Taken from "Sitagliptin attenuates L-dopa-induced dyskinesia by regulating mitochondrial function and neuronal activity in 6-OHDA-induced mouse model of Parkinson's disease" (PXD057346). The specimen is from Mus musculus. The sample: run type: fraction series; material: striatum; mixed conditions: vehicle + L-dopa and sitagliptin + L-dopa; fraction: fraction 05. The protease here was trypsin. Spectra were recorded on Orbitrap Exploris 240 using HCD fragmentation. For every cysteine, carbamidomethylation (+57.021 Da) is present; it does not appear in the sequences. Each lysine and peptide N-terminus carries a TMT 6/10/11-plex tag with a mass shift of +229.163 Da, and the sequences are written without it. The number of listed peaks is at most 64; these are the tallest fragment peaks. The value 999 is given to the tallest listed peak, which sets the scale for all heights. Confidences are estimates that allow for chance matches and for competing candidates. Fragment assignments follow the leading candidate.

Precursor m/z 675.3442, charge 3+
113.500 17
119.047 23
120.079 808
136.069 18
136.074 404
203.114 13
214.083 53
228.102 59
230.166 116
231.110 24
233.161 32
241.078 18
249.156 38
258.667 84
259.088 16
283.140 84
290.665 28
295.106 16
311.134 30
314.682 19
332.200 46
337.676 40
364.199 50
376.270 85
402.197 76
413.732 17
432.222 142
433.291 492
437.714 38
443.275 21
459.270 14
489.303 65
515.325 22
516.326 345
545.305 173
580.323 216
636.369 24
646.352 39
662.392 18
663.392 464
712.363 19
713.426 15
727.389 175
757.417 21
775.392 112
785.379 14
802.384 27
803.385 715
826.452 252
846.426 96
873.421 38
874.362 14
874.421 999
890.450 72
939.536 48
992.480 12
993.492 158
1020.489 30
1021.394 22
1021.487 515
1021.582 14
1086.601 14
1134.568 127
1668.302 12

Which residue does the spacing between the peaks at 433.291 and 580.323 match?
The match is methionine (M) with oxidation: gap 147.032, residue mass 147.035.

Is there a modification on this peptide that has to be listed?
Affirmative: oxidation on M11.

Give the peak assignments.
376.270 → y1+ +K
433.291 → y2+ +G
580.323 → y3+ +M(ox)
290.665 → y3++
727.389 → y4+ +F
364.199 → y4++
890.450 → y5+ +Y
432.222 → b2+ +SD
545.305 → b3+ +L
803.385 → b5+ +EE
874.421 → b6+ +A
1021.487 → b7+ +F
1134.568 → b8+ +L
516.326 → y3-CH4SO+
258.667 → y3-CH4SO++
663.392 → y4-CH4SO+
332.200 → y4-CH4SO++
826.452 → y5-CH4SO+
873.421 → y5-NH3+
939.536 → y6-CH4SO+
1086.601 → y7-CH4SO+
785.379 → b5-H2O+
775.392 → a5+
846.426 → a6+
993.492 → a7+
241.078 → int EE-H2O
259.088 → int EE
283.140 → int YF-CO
295.106 → int FM(ox)
311.134 → int YF
120.079 → immonium F
136.074 → immonium Y
230.166 → whole tag

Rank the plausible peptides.
SDLEEAFLYFM(ox)GK
ID confidence: confident, 99%

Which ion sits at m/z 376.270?
m/z 376.270 is labelled y1+, which refers to the last residue (K), charge 1+.

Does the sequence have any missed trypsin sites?
It has none.